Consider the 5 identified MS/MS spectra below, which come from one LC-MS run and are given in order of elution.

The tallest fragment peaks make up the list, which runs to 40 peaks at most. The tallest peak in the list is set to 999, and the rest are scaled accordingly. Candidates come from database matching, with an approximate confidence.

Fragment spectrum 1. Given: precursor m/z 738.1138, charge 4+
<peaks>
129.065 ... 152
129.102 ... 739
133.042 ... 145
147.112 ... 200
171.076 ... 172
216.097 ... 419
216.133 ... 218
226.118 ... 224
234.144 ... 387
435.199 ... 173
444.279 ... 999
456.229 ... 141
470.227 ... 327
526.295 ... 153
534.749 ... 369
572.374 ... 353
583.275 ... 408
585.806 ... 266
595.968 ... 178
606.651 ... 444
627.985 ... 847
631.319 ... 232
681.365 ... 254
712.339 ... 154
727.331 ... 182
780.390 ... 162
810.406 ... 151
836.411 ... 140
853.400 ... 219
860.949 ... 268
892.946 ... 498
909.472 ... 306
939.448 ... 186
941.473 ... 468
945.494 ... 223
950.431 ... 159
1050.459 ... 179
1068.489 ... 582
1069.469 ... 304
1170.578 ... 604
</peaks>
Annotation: 147.11 (y1 +K); 234.14 (y2 +S); 444.28 (y4 +PL); 572.37 (y5 +K); 945.49 (y9); 585.81 (y11^2+ +PQ); 780.39 (y14^2+ +NM[Oxidation]K); 892.95 (y16^2+ +PQ); 941.47 (y17^2+ +P); 627.99 (y17^3+); 216.10 (b2 +TN); 681.37 (b6); 810.41 (b7 +E); 939.45 (b8 +E); 470.23 (b8^2+); 1068.49 (b9 +E); 534.75 (b9^2+); 583.28 (b10^2+ +P); 129.10 (y1-H2O); 216.13 (y2-H2O); 860.95 (y16-CH4SO^2+); 909.47 (y17-CH4SO^2+); 526.30 (b5-H2O); 226.12 (int PQ); 712.34 (int PPQNM[Oxidation]K)
Suggested sequence: TNSKLHEEEPPQNM[Oxidation]KPQSGNDKPLSK
Confidence: confident
Competing matches: nothing close
Formula: C123H201N37O45S
Bond coverage: 13 of 25
Protein: Eukaryotic translation initiation factor 2A (EIF2A, Q9BY44)
Location: 457-482
Precursor neutral mass: 2948.426 Da

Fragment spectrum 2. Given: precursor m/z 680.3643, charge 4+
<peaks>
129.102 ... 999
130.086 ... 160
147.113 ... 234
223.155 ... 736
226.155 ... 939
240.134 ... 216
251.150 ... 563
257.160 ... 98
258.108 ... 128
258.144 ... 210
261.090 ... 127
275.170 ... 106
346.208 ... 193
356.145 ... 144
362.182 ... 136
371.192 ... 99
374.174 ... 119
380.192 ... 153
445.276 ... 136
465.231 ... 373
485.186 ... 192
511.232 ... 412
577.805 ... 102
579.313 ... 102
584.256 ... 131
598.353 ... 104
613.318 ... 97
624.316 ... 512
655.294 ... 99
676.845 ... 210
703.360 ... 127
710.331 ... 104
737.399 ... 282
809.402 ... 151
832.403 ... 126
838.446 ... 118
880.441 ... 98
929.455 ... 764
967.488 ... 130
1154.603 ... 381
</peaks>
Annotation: 147.11 (y1 +K); 275.17 (y2 +Q); 346.21 (y3 +A); 445.28 (y4 +V); 703.36 (y6 +EE); 832.40 (y7 +E); 929.46 (y8 +P); 465.23 (y8^2+); 1154.60 (y10 +PK); 577.81 (y10^2+); 251.15 (b2 +HI); 380.19 (b3 +E); 511.23 (b4 +M); 624.32 (b5 +I); 737.40 (b6 +L); 838.45 (b7 +T); 967.49 (b8 +E); 676.85 (b11^2+ +KEQ); 129.10 (y1-H2O); 130.09 (y1-NH3); 257.16 (y2-H2O); 258.14 (y2-NH3); 362.18 (b3-H2O); 223.16 (a2); 226.16 (int PK); 258.11 (int EQ); 261.09 (int EM); 356.15 (int PEE); 371.19 (int EQI); 374.17 (int IEM); 485.19 (int PEEE); 584.26 (int PEEEV); 655.29 (int PEEEVA); 710.33 (int PKPEEE)
Suggested sequence: HIEMILTEKEQIVPKPEEEVAQK
Confidence: confident
Competing matches: nothing close
Formula: C120H200N30O39S
Bond coverage: 16 of 22
Protein: Large ribosomal subunit protein uL22 (RPL17, P18621)
Location: 145-167
Precursor neutral mass: 2717.428 Da

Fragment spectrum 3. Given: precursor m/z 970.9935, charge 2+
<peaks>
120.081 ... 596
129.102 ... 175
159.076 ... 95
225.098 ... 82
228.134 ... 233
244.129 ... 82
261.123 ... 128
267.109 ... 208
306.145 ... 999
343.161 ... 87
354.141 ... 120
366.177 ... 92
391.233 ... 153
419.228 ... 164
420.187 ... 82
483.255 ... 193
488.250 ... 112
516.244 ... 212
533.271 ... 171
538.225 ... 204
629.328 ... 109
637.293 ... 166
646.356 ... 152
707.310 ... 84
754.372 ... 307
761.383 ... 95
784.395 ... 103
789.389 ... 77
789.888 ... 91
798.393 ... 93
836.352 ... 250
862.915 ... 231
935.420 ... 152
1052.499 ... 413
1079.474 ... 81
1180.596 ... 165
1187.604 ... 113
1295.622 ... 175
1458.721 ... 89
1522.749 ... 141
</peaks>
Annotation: 483.26 (y4); 754.37 (y7 +PSS); 1052.50 (y10 +PSN); 1180.60 (y11 +K); 1295.62 (y12 +D); 1522.75 (y14 +NL); 159.08 (b2 +TG); 306.15 (b3 +F); 419.23 (b4 +I); 533.27 (b5 +N); 646.36 (b6 +L); 761.38 (b7 +D); 1187.60 (b11); 1458.72 (b14 +PSS); 798.39 (b15^2+ +H); 862.92 (b16^2+ +E); 516.24 (b5-NH3); 629.33 (b6-NH3); 789.39 (b15-H2O^2+); 391.23 (a4); 225.10 (int SH); 228.13 (int IN); 244.13 (int DK); 267.11 (int HE); 343.16 (int NLD); 354.14 (int SHE); 366.18 (int HEV); 538.23 (int PSSHE); 637.29 (int PSSHEV); 120.08 (Imm-F); 789.89 (b15-H2O^2+ isotope)
Suggested sequence: TGFINLDKPSNPSSHEVV
Confidence: confident
Competing matches: nothing close
Formula: C85H133N23O29
Bond coverage: 11 of 17
Protein: H/ACA ribonucleoprotein complex subunit DKC1 (DKC1, O60832)
Location: 89-106
Precursor neutral mass: 1939.972 Da

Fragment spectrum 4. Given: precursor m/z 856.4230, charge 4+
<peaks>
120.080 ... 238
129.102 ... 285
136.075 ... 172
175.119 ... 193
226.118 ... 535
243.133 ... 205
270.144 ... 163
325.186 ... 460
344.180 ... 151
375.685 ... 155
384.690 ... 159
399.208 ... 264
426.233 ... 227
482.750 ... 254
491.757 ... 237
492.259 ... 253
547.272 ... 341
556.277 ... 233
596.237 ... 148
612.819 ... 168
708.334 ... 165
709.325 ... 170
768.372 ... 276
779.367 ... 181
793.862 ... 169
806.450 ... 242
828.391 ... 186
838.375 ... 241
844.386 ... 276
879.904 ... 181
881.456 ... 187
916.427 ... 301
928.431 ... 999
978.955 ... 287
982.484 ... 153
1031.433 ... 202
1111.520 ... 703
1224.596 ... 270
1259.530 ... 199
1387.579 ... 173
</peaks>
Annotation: 175.12 (y1 +R); 492.26 (y4 +MVS); 708.33 (y6 +TD); 779.37 (y7 +A); 916.43 (y8 +H); 793.86 (y14^2+); 844.39 (y15^2+ +T); 879.90 (y16^2+ +A); 928.43 (y17^2+ +P); 978.96 (y18^2+ +T); 399.21 (b3 +RNQ); 768.37 (b7); 384.69 (b7^2+); 881.46 (b8 +L); 491.76 (b9^2+ +T); 556.28 (b10^2+ +E); 612.82 (b11^2+ +I); 375.69 (b7-H2O^2+); 482.75 (b9-H2O^2+); 547.27 (b10-H2O^2+); 226.12 (int QP); 243.13 (int EI); 270.14 (int TPA); 344.18 (int LTE)
Suggested sequence: RNQPGNTLTEILETPATAQQEVDHATDMVSR
Confidence: confident
Competing matches: nothing close
Formula: C141H232N44O53S
Bond coverage: 16 of 30
Protein: Ras GTPase-activating-like protein IQGAP2 (IQGAP2, Q13576)
Location: 1312-1342
Precursor neutral mass: 3421.663 Da

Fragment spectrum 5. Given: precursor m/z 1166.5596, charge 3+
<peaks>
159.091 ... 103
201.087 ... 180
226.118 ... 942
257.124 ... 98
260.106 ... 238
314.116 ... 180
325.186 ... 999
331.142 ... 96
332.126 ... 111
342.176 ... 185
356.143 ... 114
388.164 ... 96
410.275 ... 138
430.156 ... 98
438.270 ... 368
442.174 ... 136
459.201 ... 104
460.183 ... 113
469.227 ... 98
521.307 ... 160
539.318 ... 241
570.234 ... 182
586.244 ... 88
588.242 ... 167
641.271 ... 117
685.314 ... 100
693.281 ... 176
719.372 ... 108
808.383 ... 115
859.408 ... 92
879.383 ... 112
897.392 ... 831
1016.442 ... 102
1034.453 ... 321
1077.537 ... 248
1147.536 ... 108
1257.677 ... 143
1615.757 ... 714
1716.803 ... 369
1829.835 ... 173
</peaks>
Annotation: 342.18 (y3 +HSV); 586.24 (y5 +DE); 685.31 (y6 +V); 897.39 (y8 +PD); 1034.45 (y9 +H); 1147.54 (y10 +I); 1615.76 (y14); 808.38 (y14^2+); 1716.80 (y15 +T); 1077.54 (y19^2+); 201.09 (b2 +EA); 332.13 (b3 +M); 460.18 (b4 +Q); 588.24 (b5 +Q); 879.38 (y8-H2O); 1016.44 (y9-H2O); 314.12 (b3-H2O); 442.17 (b4-H2O); 570.23 (b5-H2O); 641.27 (b6-H2O); 226.12 (int PQ); 257.12 (int QQ); 260.11 (int MQ); 325.19 (int VPQ); 331.14 (int AMQ); 356.14 (int PEE); 388.16 (int MQQ); 430.16 (int QADD); 438.27 (int PQVI); 459.20 (int AMQQ); 469.23 (int PEEI); 539.32 (int PQVIT); 693.28 (int PDVDEH); 719.37 (int PEEIIH); 159.09 (Imm-W)
Suggested sequence: EAMQQADDWLGVPQVITPEEIIHPDVDEHSV
Confidence: fairly confident
Competing matches: nothing close
Formula: C153H233N39O53S
Bond coverage: 13 of 30
Protein: Filamin-B (FLNB, O75369)
Location: 200-230
Precursor neutral mass: 3496.657 Da

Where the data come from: Sample origin: Homo sapiens. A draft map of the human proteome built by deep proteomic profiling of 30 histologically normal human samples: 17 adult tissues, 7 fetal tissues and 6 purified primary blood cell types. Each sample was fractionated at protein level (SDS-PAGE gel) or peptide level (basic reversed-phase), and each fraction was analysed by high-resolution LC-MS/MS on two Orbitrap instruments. Recorded for this sample: clinical group: histologically normal; time: fetal; material: liver; extract: basic reversed-phase peptide fractionation; method: basic reversed-phase fractionation, LTQ Orbitrap Elite; fraction: 07. Tandem mass spectra were obtained by HCD.